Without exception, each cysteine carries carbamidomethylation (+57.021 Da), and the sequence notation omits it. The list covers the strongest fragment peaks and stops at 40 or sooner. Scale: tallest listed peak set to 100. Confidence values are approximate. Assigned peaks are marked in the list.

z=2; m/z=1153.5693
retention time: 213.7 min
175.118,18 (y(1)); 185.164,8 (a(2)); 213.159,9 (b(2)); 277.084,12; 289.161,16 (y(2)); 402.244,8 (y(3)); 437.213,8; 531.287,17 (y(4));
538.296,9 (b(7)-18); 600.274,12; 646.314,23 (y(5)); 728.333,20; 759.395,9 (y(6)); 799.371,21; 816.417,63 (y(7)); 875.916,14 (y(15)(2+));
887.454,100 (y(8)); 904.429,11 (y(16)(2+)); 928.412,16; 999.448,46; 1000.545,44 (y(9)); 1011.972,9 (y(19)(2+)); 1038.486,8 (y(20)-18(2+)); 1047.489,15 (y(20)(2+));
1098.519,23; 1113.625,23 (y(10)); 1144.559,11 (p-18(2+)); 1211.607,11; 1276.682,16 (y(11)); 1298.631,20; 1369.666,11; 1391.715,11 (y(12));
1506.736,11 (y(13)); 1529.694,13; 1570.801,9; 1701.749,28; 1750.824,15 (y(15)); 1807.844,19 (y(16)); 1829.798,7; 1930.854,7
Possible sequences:
1. LVAGGTGPM(+15.99)DDYLIAGLDEINR (good, 90%)
2. LVAGGTGP(+15.99)MDDYLIAGLDEINR (speculative, 5%)
Modified residues: oxidation on M9
Elemental formula: C99H160N26O35S
Matched intensity: 65%
Bonds covered: 17 of 21
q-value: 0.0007
Termini: one end was not made by the enzyme

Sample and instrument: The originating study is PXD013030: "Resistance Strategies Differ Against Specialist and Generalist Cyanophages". Sample conditions: organism: Synechococcus; treatment: cyanophage infection. Digestion of the proteins employed trypsin. The instrument was Q Exactive, and the fragmentation method was HCD.